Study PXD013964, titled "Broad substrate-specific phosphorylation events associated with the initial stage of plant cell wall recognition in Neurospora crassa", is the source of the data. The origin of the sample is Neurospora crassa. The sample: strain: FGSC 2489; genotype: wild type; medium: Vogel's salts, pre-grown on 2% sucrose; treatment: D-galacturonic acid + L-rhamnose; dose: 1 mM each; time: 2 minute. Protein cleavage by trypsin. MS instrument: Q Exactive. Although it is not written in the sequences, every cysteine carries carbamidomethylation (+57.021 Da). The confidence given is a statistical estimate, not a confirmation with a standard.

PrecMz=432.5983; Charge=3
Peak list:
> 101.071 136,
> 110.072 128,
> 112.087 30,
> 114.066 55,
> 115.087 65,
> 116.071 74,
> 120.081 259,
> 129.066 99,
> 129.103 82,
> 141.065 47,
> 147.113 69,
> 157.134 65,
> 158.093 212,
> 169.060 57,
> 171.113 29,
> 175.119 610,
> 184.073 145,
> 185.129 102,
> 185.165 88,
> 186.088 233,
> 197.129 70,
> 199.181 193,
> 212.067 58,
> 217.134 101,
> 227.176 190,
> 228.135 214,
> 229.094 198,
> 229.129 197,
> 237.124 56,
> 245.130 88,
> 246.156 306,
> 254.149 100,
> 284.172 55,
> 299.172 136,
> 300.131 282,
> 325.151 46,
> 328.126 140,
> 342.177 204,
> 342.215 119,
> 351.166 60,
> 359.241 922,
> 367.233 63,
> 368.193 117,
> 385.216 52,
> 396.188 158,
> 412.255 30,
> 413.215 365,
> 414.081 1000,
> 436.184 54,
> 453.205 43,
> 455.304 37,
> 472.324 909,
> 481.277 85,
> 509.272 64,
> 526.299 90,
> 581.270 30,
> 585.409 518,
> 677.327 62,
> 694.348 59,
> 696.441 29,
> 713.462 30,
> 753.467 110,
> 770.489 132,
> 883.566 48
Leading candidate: INNALGQLLLAR - 99%
Modified residues: none | Calculated monoisotopic mass: 1294.7721 Da | Matched intensity: 67% | Backbone bonds with an ion: 10 of 11 | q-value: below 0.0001 | Organism: Neurospora crassa | Order not shown by the fragments: I1-N2
Labelled peaks: 175.119 is y1; 246.156 is y2; 359.241 is y3; 472.324 is y4; 585.409 is y5; 713.462 is y6; 770.489 is y7; 883.566 is y8; 228.135 is b2; 342.177 is b3; 413.215 is b4; 526.299 is b5; 158.093 is y1-17; 229.129 is y2-17; 342.215 is y3-17; 696.441 is y6-17; 753.467 is y7-17; 325.151 is b3-17; 396.188 is b4-17; 509.272 is b5-17; 694.348 is b7-17; 157.134 is internal-AL-28; 171.113 is internal-LG; 185.129 is internal-AL; 186.088 is internal-NA; 199.181 is internal-LL-28; 227.176 is internal-LL; 229.094 is internal-NN; 299.172 is internal-NAL; 300.131 is internal-NNA; 412.255 is internal-LGQL; 101.071 is imm Q; 112.087 is imm R-17